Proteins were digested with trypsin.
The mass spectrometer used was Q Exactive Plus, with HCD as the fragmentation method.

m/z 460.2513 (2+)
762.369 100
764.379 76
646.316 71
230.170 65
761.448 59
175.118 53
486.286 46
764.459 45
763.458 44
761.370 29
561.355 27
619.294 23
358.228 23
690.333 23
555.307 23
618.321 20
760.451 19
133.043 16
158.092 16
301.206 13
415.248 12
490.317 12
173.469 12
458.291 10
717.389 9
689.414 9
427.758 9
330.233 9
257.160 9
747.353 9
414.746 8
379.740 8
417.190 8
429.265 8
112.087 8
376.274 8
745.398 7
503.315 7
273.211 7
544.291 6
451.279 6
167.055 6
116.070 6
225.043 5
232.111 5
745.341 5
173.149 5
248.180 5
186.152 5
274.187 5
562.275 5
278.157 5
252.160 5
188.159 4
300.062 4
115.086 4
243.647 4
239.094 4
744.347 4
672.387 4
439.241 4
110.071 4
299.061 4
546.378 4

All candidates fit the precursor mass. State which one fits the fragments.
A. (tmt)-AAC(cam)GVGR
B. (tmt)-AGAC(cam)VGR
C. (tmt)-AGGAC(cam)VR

Option C.

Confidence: 0.99
Assignments:
646.316: b5
230.170: intact tag
175.118: y1
486.286: b4
619.294: y6
358.228: b2
618.321: a5
133.043: imm C(cam)
158.092: y1-NH3
301.206: b1
415.248: b3
458.291: a4
330.233: a2
257.160: y2-NH3
417.190: y3-NH3
112.087: imm R-NH3
273.211: a1
274.187: y2
562.275: y5